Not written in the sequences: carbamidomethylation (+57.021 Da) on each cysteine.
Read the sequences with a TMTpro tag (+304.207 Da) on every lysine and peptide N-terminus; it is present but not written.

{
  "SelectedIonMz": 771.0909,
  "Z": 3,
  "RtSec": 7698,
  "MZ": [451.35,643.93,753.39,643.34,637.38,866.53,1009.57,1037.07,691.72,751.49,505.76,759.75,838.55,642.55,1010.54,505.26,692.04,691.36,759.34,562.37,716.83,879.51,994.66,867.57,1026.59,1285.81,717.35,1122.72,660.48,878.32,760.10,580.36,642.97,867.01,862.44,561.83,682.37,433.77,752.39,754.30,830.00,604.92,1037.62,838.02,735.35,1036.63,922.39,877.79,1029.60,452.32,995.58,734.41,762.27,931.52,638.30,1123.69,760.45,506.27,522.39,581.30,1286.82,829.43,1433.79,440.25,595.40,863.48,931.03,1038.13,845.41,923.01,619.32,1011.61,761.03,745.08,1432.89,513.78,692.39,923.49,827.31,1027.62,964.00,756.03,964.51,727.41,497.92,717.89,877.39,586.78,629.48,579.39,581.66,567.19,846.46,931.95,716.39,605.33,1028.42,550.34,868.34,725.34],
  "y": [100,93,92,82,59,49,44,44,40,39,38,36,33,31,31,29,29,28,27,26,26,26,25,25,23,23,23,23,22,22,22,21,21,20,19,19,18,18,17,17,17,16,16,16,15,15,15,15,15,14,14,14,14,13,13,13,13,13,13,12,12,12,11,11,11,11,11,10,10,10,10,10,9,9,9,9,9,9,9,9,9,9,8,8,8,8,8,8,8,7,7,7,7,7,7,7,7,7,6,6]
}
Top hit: LYTALQQYFQNGEK 99%
Modified residues: only the fixed ones; Molecular formula: C94[13C]14H165N21[15N]4O30; Precursor error: +0.1 ppm; Backbone bonds with an ion: 10 of 13; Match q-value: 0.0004; From protein: Anaphase-promoting complex subunit 5 (ANAPC5, Q9UJX4); Location: 154-167; Observed mass: 2310.251 Da
Labelled peaks:
| m/z | ion |
|---|---|
| 451.35 | y1 |
| 452.32 | y1 isotope |
| 561.83 | b7++ |
| 580.36 | y2 |
| 595.40 | y7++ |
| 637.38 | y3 |
| 638.30 | y3 isotope |
| 643.34 | b8++ |
| 682.37 | b3 |
| 716.83 | b9++ |
| 734.41 | y4-NH3 |
| 751.49 | y4 |
| 752.39 | y4 isotope |
| 753.39 | b4 |
| 754.30 | b4 isotope |
| 838.02 | b11++ |
| 862.44 | y5-NH3 |
| 863.48 | y5-NH3 isotope |
| 866.53 | b5 or b12++ |
| 879.51 | y5 |
| 931.03 | b13++ |
| 994.66 | b6 |
| 995.58 | b6 isotope |
| 1009.57 | y6-NH3 |
| 1010.54 | y6-NH3 isotope |
| 1026.59 | y6 |
| 1027.62 | y6 isotope |
| 1122.72 | b7 |
| 1123.69 | b7 isotope |
| 1285.81 | b8 |
| 1286.82 | b8 isotope |
| 1432.89 | b9 |

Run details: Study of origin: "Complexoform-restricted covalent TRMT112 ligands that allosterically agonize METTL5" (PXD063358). The specimen is from Homo sapiens. Experimental condition: strain: Ramos; material: cells; extract: streptavidin enrichment of probe-labelled proteins (protein-directed ABPP); method: TMT multiplex, MS3, Orbitrap; multiplexed conditions: DMSO or competitors FWG-1A, FWG-1B, FWG-2A, FWG-2B (50 µM, 3 h) followed by alkyne probes FWG-3A, FWG-3B, FWG-4A, FWG-4B (10 µM, 1 h); fraction: 01. Digested with trypsin. The spectra were recorded with CID fragmentation. Fragment masses are of low resolution, good to about 0.5 m/z.